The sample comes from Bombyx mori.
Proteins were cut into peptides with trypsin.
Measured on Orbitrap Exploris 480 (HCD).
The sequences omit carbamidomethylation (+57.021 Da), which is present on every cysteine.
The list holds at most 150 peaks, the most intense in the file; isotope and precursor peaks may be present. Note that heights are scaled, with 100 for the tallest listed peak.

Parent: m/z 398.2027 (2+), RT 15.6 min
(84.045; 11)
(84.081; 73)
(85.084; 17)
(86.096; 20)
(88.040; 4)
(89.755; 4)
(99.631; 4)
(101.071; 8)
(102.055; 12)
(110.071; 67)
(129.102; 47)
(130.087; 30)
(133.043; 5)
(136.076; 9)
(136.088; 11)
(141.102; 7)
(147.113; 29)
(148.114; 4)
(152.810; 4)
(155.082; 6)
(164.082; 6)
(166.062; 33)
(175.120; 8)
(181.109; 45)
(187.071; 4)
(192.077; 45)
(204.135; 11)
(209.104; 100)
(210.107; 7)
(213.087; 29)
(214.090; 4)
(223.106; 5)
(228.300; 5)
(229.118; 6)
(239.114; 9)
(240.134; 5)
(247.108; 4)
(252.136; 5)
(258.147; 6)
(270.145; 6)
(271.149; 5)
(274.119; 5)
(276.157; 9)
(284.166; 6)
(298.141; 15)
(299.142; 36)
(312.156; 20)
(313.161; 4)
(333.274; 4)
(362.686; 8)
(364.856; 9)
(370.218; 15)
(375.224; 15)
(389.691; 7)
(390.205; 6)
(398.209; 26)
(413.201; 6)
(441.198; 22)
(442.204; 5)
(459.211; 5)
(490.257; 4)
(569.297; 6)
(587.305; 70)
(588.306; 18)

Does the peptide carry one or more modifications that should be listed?
No modification to report.

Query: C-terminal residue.
K (lysine).

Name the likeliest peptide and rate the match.
1) AHPDVEK | almost certain

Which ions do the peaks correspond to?
ion	m/z
b2	209.104
immonium K-NH3	84.081
y5	587.305
immonium H	110.071
y1-H2O	129.102
a2	181.109
y1-NH3	130.087
int(PD)	213.087
y1	147.113
int(PDVE)	441.198
int(PDV)	312.156
y5 M+1	588.306
immonium K-NH3 M+1	85.084
y3	375.224
immonium E	102.055
immonium E-H2O	84.045
y2	276.157
y6(2+)	362.686
b2 M+1	210.107
precursor-NH3(2+)	389.691
y5-H2O	569.297
int(VE)	229.118
y2-H2O	258.147
int(PDVE) M+1	442.204
int(PDV) M+1	313.161
y1 M+1	148.114
immonium D	88.040
int(PD) M+1	214.090